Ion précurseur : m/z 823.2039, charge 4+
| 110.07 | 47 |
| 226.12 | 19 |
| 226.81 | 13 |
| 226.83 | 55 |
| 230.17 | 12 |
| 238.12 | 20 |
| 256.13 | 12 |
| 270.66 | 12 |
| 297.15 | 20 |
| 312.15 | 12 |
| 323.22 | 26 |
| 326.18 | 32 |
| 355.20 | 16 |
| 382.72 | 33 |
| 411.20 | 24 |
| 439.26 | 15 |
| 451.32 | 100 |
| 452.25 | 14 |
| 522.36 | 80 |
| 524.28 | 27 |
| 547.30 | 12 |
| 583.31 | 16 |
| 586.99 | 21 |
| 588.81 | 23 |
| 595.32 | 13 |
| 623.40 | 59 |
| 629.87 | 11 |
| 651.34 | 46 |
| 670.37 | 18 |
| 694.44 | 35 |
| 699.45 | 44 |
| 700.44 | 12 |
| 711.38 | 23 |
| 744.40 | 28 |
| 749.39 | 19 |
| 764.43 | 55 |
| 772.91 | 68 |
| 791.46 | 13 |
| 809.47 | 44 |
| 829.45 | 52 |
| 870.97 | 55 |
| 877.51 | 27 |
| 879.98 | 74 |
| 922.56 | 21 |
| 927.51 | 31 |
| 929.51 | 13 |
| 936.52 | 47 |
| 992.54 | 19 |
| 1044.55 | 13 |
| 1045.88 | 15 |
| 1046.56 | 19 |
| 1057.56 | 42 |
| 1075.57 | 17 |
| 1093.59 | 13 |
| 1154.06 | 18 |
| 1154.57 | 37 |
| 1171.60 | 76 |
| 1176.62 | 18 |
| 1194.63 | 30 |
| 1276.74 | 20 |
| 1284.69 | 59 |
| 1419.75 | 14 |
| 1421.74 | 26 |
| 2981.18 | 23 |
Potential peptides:
1) [TMTpro]-M[Oxidation]AQILDTTPQPAQNIAPSAVIDATAK[TMTpro]	near certain
Molecular formula: C131[13C]14H243N33[15N]4O46S
Precursor mass error: -0.6 ppm
Bonds covered: 15 of 25
Order not fixed by the main ion series: A2-Q3, P9-Q10, P11-A16, P17-V20
Assignments:
238.12 APS-H2O internal
256.13 APS internal
297.15 QPA internal
355.20 PSAV internal
411.20 PAQN internal
451.32 y(1)
452.25 b(1)
522.36 y(2)
524.28 PAQNI internal
583.31 PSAVID internal
595.32 PAQNIA internal
623.40 y(3)
629.87 y(10)-H2O++
651.34 b(3)
694.44 y(4)
764.43 b(4)
791.46 y(5)-H2O
809.47 y(5)
877.51 b(5)
922.56 y(6)
927.51 y(16)-NH3++
992.54 b(6)
1075.57 b(7)-H2O
1093.59 b(7)
1176.62 b(8)-H2O
1194.63 b(8)
1276.74 y(10)
1419.75 b(10)

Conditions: Protein cleavage by trypsin. Tandem mass spectra were obtained on Orbitrap Fusion Lumos.